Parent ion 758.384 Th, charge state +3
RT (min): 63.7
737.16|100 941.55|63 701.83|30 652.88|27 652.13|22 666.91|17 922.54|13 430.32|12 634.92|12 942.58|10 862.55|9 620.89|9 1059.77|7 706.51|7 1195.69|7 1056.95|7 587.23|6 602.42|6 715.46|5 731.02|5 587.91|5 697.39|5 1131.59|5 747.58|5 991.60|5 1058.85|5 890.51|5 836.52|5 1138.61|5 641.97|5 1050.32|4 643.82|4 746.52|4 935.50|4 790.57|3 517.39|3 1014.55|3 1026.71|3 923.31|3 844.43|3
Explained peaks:
- y4, 430.32
- y6 +GD, 602.42
- y8 +EI, 844.43
- y9 +P, 941.55
- y12 2+ +M(ox)GH, 641.97
- y17 2+, 935.50
- b2 +(tmtpro)-VL, 517.39
- b4 +TE, 747.58
- b5 +D, 862.55
- b6 +E, 991.60
- b7 +M(ox), 1138.61
- b8 +G, 1195.69
- b9 2+ +H, 666.91
- b12 2+ +PEI, 836.52
- b14 2+ +GD, 922.54
- b16 2+ +AI, 1014.55
- b17 2+ +A, 1050.32
- y9 isotope, 942.58
Candidate sequences:
1) (tmtpro)-VLTEDEM(ox)GHPEIGDAIAR (99%)
Modified residues: a TMTpro tag on the N-terminus and oxidation on M7
Elemental formula: C90[13C]7H158N24[15N]2O34S
Share of listed intensity explained: 39%
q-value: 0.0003
Measured neutral mass: 2272.130 Da
Order not fixed by the main ion series: T3-E4, E11-I12, G13-D14, A15-I16

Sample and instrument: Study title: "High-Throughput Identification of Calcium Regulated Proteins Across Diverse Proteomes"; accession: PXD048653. Sample source (organism): Homo sapiens. HEK293T lysate mixed with EGTA, CaCl2, MgCl2 or both, heated 42-62 °C, soluble fraction collected; reduced, alkylated, SP3 cleanup, LysC/trypsin digestion, TMTpro labelling, fractionation; Orbitrap Eclipse LC-MS/MS. Sample details: strain: HEK293T; material: cell lysate, soluble fraction after heating; treatment: thermal gradient 42-62 °C (PISA); fraction: 3. Digest: trypsin. Tandem mass spectra were obtained on Orbitrap Eclipse by means of CID fragmentation. Fragment tolerance: 0.5 m/z.